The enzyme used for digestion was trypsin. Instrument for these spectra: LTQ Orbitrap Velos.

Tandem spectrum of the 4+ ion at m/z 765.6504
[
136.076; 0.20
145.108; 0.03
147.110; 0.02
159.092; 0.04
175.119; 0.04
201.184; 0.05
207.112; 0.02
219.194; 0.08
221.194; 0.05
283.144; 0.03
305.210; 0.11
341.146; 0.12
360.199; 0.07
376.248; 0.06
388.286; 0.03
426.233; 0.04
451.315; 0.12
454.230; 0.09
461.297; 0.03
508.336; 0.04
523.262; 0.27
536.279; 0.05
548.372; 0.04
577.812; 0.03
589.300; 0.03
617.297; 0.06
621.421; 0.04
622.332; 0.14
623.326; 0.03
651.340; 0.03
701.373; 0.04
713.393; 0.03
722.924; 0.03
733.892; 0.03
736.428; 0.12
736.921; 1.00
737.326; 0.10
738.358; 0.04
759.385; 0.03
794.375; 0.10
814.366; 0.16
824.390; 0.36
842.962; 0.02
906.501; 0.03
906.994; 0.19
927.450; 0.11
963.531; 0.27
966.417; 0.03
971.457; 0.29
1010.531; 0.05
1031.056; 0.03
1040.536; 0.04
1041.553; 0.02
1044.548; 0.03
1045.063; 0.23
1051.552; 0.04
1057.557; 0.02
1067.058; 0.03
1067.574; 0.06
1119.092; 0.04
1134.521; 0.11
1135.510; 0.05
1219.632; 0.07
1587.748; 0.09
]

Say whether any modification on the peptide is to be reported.
Yes. To be listed: an iTRAQ 8-plex tag on the N-terminus, carbamidomethylation on C2 and an iTRAQ 8-plex tag on K7.

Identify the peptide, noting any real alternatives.
[+304.2054]-AC[+57.0215]YDLLK[+304.2054]PGGELYFSDVYANR
Chance of being right: 0.99
Alternative assignments: -

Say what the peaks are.
y1: 175.119
y3: 360.199
y4: 523.262
y5: 622.332
y7: 824.390
y8: 971.457
y9: 1134.521
y14: 1587.748
y14(2+): 794.375
y15(2+): 1010.531
y16(2+): 1067.058
b1: 376.248
b2: 536.279
b4: 814.366
b5: 927.450
b6: 1040.536
b7(2+): 736.921
b11(2+): 906.994
b12(2+): 963.531
b13(2+): 1045.063
b16(2+): 1219.632
y13-17(2+): 737.326
int. PGGE: 341.146
int. PGGEL: 454.230
int. PGGELY: 617.297
immonium Y: 136.076
tag ion: 305.210